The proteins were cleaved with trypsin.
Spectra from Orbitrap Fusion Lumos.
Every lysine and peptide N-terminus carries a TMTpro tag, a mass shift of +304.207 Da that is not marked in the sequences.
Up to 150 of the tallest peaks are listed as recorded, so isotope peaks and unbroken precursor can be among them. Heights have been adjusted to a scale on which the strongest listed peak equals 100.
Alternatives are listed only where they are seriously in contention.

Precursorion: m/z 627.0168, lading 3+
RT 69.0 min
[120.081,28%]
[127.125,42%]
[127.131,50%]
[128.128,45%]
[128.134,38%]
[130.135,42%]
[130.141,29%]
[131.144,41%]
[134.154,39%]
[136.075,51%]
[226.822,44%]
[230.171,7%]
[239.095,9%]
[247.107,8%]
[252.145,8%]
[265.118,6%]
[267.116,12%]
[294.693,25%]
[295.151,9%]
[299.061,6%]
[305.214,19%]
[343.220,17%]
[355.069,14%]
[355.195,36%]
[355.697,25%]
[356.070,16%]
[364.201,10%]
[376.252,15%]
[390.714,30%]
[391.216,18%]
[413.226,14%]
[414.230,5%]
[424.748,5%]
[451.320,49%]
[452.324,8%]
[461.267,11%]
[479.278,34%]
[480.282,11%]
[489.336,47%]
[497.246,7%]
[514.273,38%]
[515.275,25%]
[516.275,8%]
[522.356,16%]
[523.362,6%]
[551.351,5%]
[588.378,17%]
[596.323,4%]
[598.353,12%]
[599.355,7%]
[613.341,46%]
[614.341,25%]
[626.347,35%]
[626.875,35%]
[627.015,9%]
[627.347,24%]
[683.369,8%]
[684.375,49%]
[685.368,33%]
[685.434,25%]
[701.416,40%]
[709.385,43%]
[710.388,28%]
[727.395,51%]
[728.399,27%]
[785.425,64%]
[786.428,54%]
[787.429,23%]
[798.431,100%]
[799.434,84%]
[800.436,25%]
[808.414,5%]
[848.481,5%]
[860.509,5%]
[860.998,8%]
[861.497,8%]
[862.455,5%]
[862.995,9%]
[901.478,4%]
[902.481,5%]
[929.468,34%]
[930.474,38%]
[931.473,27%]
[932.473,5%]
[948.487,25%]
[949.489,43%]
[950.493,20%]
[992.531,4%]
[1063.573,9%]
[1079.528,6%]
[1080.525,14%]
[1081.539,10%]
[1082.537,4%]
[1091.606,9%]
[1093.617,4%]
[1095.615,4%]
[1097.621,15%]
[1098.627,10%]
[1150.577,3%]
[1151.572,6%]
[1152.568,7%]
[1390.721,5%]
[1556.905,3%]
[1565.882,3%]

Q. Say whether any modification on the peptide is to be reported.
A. No reportable modification.

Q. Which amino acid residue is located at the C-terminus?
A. K, that is, lysine.

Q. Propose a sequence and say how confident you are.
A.
1. AIPDFGSAMPHK (0.99)

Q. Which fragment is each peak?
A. 451.320 y1 | 588.378 y2 | 294.693 y2++ | 685.434 y3 | 343.220 y3++ | 1390.721 y10 | 376.252 b1 | 489.336 b2 | 701.416 b4 | 848.481 b5 | 992.531 b7 | 1063.573 b8 | 627.015 precursor+++ | 120.081 imm(F) | 305.214 whole tag | 127.125 reporter | 127.131 reporter | 128.128 reporter | 128.134 reporter | 130.135 reporter | 130.141 reporter | 131.144 reporter | 134.154 reporter | 452.324 y1 isotope
Likely interfering peptide: SSFTAMYTAVTTHR [z=3] - 413.226 y3 | 479.278 b2 | 514.273 y4 | 613.341 y5 | 626.347 b3 | 684.375 y6 | 727.395 b4 | 785.425 y7 | 798.431 b5 | 929.468 b6 | 948.487 y8 | 1079.528 y9